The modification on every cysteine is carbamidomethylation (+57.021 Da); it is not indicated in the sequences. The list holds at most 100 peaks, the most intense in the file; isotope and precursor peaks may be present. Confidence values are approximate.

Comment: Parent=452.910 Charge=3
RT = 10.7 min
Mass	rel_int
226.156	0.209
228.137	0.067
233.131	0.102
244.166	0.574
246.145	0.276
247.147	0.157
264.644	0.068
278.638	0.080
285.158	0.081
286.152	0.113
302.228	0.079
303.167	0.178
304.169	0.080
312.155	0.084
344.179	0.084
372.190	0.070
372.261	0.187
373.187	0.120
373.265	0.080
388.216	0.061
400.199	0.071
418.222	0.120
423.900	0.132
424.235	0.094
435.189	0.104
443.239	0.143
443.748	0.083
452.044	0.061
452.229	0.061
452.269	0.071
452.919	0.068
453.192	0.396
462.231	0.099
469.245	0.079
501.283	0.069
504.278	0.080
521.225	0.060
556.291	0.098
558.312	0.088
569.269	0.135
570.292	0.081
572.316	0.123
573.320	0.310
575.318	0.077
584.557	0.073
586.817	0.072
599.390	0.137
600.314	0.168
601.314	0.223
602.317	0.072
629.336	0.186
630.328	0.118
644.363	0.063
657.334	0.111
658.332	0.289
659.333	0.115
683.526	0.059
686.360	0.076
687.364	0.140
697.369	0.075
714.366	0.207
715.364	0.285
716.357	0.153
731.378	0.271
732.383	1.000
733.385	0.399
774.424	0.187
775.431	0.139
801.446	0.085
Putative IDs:
1. SPGNK[+72.0211]SDNIKPK (90%)
Share of listed intensity explained: 18%
Backbone bonds with an ion: 8 of 11
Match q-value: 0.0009
Source protein: Survival motor neuron protein (SMN1, Q16637)
Protein's organism: Homo sapiens
Neutral mass: 1355.708 Da
Stretches of unproven order: S6-D7, N8-I9, P11-K12
Assigned peaks: {"244.166": "y2", "226.156": "y2-H2O", "372.261": "y3", "599.390": "y5", "423.900": "y11+++", "424.235": "y11+++ isotope", "558.312": "y9++", "801.446": "y7", "278.638": "b5++", "373.265": "y3 isotope", "586.817": "y10++", "501.283": "y8++"}

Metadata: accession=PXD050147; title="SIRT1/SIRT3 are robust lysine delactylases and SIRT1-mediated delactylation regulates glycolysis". Organism(s): Homo sapiens. Sample conditions: strain: HepG2; material: cells; health: hepatoblastoma; genotype: SIRT1 knockout; extract: lysine lactylation peptide enrichment (pan anti-Kla). enzyme=trypsin. Acquired on Q Exactive HF with HCD.